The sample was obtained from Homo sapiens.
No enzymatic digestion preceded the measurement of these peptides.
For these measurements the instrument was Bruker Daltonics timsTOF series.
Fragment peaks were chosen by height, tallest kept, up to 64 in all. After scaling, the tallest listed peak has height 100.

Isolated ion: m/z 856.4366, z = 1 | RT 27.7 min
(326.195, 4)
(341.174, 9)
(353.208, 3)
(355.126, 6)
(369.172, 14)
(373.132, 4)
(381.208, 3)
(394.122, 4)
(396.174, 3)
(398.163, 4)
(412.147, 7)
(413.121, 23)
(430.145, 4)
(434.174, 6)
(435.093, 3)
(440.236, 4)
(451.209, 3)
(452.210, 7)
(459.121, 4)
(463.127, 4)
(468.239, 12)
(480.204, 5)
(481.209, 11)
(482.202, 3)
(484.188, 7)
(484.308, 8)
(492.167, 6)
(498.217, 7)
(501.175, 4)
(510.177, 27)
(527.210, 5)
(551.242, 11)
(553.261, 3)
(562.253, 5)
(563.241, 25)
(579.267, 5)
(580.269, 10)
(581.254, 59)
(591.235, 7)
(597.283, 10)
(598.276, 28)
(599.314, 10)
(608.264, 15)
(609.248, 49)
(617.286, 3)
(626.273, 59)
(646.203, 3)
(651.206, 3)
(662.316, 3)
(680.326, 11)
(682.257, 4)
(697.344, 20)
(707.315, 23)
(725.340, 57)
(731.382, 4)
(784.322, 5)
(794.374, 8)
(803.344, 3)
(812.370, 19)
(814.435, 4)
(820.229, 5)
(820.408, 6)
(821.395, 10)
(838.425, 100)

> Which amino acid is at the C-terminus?
Leucine or isoleucine, written L/I.

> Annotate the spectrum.
484.308: y5+
373.132: b3+
527.210: b5+
626.273: b6+
725.340: b7+
412.147: b4-H2O+
510.177: b5-NH3+
608.264: b6-H2O+
609.248: b6-NH3+
598.276: a6+
697.344: a7+
838.425: precursor-H2O+
369.172: internal DGPV

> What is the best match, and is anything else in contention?
QEDGPVVI
P(correct): 99%
Lower-ranked matches: none

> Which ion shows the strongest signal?
m/z 838.425 is precursor-H2O+: the whole peptide after loss of water.

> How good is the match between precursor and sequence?
By calculation the m/z is 856.4411, which means an error of -5.2 ppm.

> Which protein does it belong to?
Translocon-associated protein subunit beta (SSR2, P43308), residues 115 to 122.